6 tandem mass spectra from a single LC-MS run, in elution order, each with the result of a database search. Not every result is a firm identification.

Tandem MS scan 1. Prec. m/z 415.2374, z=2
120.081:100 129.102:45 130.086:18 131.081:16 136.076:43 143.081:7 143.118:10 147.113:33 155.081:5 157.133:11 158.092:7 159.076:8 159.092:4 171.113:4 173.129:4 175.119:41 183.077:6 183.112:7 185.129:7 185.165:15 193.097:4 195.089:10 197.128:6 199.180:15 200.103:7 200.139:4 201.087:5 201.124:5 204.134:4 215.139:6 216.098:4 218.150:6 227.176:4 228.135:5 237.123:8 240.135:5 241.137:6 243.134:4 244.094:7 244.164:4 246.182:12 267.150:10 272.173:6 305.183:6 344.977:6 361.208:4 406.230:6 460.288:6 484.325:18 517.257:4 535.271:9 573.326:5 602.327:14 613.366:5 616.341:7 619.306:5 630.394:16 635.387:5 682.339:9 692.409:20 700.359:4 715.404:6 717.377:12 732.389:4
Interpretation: HGTFLVR (prob. 0.75); else something else (prob. 0.25)
Peaks accounted for: 175.119 = y1, 635.387 = y5, 692.409 = y6, 195.089 = b2, 158.092 = y1-NH3, 406.230 = prec-H2O^2, 120.081 = imm(F)

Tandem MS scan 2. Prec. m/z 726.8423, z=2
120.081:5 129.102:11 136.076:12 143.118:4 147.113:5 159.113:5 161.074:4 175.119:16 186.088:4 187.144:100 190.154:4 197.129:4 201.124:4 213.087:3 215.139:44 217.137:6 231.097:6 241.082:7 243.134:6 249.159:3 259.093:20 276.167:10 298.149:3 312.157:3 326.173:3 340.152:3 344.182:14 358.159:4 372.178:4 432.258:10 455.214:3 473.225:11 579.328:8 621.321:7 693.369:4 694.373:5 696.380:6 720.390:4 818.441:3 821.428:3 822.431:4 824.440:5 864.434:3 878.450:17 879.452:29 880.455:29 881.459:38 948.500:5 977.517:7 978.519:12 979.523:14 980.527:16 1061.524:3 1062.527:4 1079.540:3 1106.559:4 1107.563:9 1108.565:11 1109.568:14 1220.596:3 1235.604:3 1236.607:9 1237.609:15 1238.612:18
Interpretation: GMGGAMDLVSSAQTK (prob. 0.90)
Elemental formula: C58H101N17O22S2
Peaks accounted for: 147.113 = y1, 621.321 = y6, 720.390 = y7, 948.500 = y9, 1079.540 = y10, 129.102 = y1-H2O, 1061.524 = y10-H2O, 161.074 = a2, 1062.527 = y10-H2O isotope
Another precursor seems to contribute: TLEEVGQNFGVTR, 2+, precursor 725.37. Ions: 175.119 = y1, 215.139 = b2, 276.167 = y2, 344.182 = b3, 432.258 = y4, 473.225 = b4, 579.328 = y5, 693.369 = y6, 821.428 = y7, 878.450 = y8, 977.517 = y9, 1106.559 = y10, 1235.604 = y11

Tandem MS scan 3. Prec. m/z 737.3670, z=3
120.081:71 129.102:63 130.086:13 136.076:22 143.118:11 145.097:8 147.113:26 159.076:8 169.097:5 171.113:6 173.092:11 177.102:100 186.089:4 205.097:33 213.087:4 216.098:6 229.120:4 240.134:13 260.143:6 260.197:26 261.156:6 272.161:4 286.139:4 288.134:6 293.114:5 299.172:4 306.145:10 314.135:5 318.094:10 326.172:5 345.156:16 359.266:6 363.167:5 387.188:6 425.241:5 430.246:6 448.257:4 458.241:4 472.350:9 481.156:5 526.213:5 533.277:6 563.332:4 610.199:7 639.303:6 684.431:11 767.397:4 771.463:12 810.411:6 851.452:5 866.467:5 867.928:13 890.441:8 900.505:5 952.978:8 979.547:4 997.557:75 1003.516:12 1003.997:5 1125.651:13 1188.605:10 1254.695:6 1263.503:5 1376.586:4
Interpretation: GFTGIDSDYEKPESPDLVLK (prob. 0.99)
Elemental formula: C99H152N22O35
Peaks accounted for: 147.113 = y1, 260.197 = y2, 359.266 = y3, 472.350 = y4, 684.431 = y6, 771.463 = y7, 900.505 = y8, 997.557 = y9, 1125.651 = y10, 563.332 = y10^2, 1254.695 = y11, 810.411 = y14^2, 867.928 = y15^2, 952.978 = y17^2, 205.097 = b2, 306.145 = b3, 363.167 = b4, 129.102 = y1-H2O, 130.086 = y1-NH3, 979.547 = y9-H2O, 288.134 = b3-H2O, 345.156 = b4-H2O, 458.241 = b5-H2O, 177.102 = a2, 143.118 = int. GI-CO, 159.076 = int. TG, 171.113 = int. GI, 213.087 = int. PD, 229.120 = int. ID, 272.161 = int. TGI, 286.139 = int. GID, 293.114 = int. YE, 314.135 = int. PES, 318.094 = int. DSD, 326.172 = int. PDL, 387.188 = int. TGID, 425.241 = int. PDLV, 481.156 = int. DSDY, 526.213 = int. PESPD, 639.303 = int. PESPDL, 120.081 = imm(F), 136.076 = imm(Y)

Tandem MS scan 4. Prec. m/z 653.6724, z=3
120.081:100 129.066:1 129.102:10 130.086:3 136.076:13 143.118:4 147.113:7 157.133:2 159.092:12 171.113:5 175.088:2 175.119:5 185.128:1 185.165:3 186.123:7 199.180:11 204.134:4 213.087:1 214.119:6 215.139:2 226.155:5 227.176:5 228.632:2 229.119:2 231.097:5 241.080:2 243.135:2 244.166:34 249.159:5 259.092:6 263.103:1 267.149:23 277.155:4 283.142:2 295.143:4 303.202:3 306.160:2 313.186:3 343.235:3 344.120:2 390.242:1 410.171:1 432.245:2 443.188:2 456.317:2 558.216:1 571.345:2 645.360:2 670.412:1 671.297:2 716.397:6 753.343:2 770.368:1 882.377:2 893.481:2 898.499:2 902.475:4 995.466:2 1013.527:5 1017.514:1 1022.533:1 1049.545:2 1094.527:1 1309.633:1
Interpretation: ILYLFYEDMKENPKR (prob. 0.90)
Elemental formula: C91H139N21O25S
Peaks accounted for: 175.119 = y1, 902.475 = y7, 1017.514 = y8, 1309.633 = y10, 227.176 = b2, 390.242 = b3, 199.180 = a2, 120.081 = imm(F), 136.076 = imm(Y)

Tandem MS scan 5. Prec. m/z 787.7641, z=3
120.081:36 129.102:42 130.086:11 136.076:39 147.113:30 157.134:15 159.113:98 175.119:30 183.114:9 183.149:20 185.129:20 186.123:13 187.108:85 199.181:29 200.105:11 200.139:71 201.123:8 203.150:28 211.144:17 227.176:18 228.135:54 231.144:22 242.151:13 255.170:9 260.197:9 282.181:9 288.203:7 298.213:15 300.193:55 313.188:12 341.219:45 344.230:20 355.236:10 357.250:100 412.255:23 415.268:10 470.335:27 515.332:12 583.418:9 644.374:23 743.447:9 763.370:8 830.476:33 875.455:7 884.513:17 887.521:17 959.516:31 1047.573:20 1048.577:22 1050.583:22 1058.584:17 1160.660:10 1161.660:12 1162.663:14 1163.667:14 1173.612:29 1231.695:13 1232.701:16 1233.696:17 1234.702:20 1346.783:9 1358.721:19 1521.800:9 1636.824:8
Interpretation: SVLIQALDYGKDVESVENLIR (prob. 0.99)
Elemental formula: C104H173N27O35
Peaks accounted for: 175.119 = y1, 288.203 = y2, 515.332 = y4, 644.374 = y5, 743.447 = y6, 830.476 = y7, 959.516 = y8, 1058.584 = y9, 1173.612 = y10, 1358.721 = y12, 1521.800 = y13, 1636.824 = y14, 875.455 = y15^2, 187.108 = b2, 300.193 = b3, 282.181 = b3-H2O, 159.113 = a2, 313.188 = int. IQA, 341.219 = int. NLI, 355.236 = int. LIQ, 136.076 = imm(Y)

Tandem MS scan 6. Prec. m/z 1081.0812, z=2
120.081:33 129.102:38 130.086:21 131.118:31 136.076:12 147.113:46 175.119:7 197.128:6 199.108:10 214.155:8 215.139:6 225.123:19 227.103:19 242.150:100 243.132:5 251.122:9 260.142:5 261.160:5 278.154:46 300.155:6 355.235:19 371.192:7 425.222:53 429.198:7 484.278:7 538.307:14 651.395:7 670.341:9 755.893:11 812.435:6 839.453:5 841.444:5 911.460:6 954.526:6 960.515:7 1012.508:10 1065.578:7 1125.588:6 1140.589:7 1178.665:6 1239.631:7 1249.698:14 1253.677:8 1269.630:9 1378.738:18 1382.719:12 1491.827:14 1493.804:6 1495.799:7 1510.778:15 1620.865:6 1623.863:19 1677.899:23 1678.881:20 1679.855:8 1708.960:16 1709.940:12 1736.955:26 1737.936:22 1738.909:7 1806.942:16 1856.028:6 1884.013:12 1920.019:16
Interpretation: LQLEGEIEALREELIFMK (prob. 0.99)
Elemental formula: C97H161N23O30S
Peaks accounted for: 147.113 = y1, 278.154 = y2, 425.222 = y3, 538.307 = y4, 651.395 = y5, 1065.578 = y8, 1178.665 = y9, 1249.698 = y10, 1378.738 = y11, 1491.827 = y12, 1620.865 = y13, 1677.899 = y14, 839.453 = y14^2, 1806.942 = y15, 1920.019 = y16, 960.515 = y16^2, 242.150 = b2, 355.235 = b3, 484.278 = b4, 670.341 = b6, 1510.778 = b13, 755.893 = b13^2, 1623.863 = b14, 812.435 = b14^2, 1736.955 = b15, 1884.013 = b16, 129.102 = y1-H2O, 130.086 = y1-NH3, 260.142 = y2-H2O, 225.123 = b2-NH3, 214.155 = a2, 1708.960 = a15, 1856.028 = a16, 215.139 = int. LE-CO, 243.132 = int. LE, 261.160 = int. IF, 300.155 = int. LEG, 371.192 = int. QLE, 429.198 = int. LEGE, 120.081 = imm(F)

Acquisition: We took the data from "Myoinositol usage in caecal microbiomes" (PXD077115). Organism(s): Gallus gallus. Proteins were subjected to digestion with trypsin. Data were collected with HCD fragmentation on Q Exactive HF.